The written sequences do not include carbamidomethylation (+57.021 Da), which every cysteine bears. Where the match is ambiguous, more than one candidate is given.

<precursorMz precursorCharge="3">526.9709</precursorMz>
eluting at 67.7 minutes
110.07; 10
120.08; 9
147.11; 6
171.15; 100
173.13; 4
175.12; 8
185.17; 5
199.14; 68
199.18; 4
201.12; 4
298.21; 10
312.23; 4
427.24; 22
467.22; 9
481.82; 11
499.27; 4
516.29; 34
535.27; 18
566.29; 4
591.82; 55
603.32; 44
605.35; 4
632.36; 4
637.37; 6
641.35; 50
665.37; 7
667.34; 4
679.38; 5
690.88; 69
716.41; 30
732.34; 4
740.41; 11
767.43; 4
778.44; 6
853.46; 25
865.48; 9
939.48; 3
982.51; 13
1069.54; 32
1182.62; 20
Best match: VVVVLSEHLSPPFR
Conf.: 0.99
PTMs: none | Molecular formula: C74H119N19O19 | Explained intensity: 88% | Cleavages seen: 11 of 13 | Source protein: Endothelin-converting enzyme-like 1 (ECEL1, O95672) | Location: 405-418 | Species: Homo sapiens | Precursor neutral mass: 1577.891 Da
Peak annotations:
110.07; 10 imm H
120.08; 9 imm F
147.11; 6 ?
171.15; 100 a2
173.13; 4 int. LS-CO
175.12; 8 y1
185.17; 5 ?
199.14; 68 b2
199.18; 4 ?
201.12; 4 int. LS
298.21; 10 b3
312.23; 4 int. VVL
427.24; 22 y7++
467.22; 9 int. LSEH
481.82; 11 ?
499.27; 4 y4-NH3
516.29; 34 y4
535.27; 18 y9++
566.29; 4 ?
591.82; 55 y10++
603.32; 44 y5
605.35; 4 ?
632.36; 4 ?
637.37; 6 ?
641.35; 50 y11++
665.37; 7 ?
667.34; 4 ?
679.38; 5 ?
690.88; 69 y12++
716.41; 30 y6
732.34; 4 ?
740.41; 11 y13++
767.43; 4 ?
778.44; 6 ?
853.46; 25 y7
865.48; 9 ?
939.48; 3 ?
982.51; 13 y8
1069.54; 32 y9
1182.62; 20 y10

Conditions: Taxon: Homo sapiens. The protease here was trypsin. Note that fragmentation was by HCD.